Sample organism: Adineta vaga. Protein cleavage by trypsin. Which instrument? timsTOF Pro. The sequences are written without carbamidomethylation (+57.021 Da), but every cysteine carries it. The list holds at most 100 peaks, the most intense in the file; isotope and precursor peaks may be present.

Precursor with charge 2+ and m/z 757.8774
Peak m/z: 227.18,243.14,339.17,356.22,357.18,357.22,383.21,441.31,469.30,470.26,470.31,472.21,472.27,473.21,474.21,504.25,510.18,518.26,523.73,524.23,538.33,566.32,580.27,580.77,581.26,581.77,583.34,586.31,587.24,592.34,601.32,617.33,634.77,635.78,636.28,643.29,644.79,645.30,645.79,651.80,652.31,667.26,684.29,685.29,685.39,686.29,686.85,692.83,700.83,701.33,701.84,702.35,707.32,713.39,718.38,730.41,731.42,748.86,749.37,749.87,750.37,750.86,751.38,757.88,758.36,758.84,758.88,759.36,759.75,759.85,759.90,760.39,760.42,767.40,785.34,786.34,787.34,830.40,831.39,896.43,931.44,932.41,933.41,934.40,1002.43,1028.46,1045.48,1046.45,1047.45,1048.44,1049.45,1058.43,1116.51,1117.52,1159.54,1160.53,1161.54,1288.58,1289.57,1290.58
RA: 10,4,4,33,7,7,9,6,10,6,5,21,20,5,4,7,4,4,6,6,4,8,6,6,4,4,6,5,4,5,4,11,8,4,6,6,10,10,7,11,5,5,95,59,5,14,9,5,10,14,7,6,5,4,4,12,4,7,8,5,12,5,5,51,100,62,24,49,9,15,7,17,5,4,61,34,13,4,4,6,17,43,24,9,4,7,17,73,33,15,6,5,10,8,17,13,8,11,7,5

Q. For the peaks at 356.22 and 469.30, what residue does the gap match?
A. The step is 113.08; leucine or isoleucine (L/I) has residue mass 113.08 and matches it.

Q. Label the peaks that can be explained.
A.
472.21,y_3
587.24,y_4
684.29,y_5
785.34,y_6
932.41,y_7
1046.45,y_8
523.73,y_8++
1159.54,y_9
580.27,y_9++
1288.58,y_10
644.79,y_10++
701.33,y_11++
227.18,b_2
356.22,b_3
469.30,b_4
583.34,b_5
730.41,b_6
667.26,y_5-NH3
1028.46,y_8-H2O
636.28,y_10-NH3++
692.83,y_11-NH3++
566.32,b_5-NH3
713.39,b_6-NH3
441.31,a_4
748.86,p-H2O++
749.37,p-NH3++
757.88,p++
339.17,internal-EIN-H2O
357.18,internal-EIN
470.26,internal-LEIN
504.25,internal-EINF
510.18,internal-PDCH
357.22,b_3 isotope
470.31,b_4 isotope
473.21,y_3 isotope
524.23,y_8++ isotope
580.77,y_9++ isotope
581.26,y_9++ 2nd isotope
685.29,y_5 isotope
701.84,y_11++ isotope
749.87,p-NH3++ isotope
786.34,y_6 isotope
787.34,y_6 2nd isotope
933.41,y_7 isotope
1047.45,y_8 isotope
1160.53,y_9 isotope
1161.54,y_9 2nd isotope
1289.57,y_10 isotope
1290.58,y_10 2nd isotope

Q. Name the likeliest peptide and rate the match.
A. LLEINFTPDCHR (99%)

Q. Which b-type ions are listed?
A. b2, b3, b4, b5 and b6.

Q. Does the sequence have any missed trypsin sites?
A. The peptide contains none.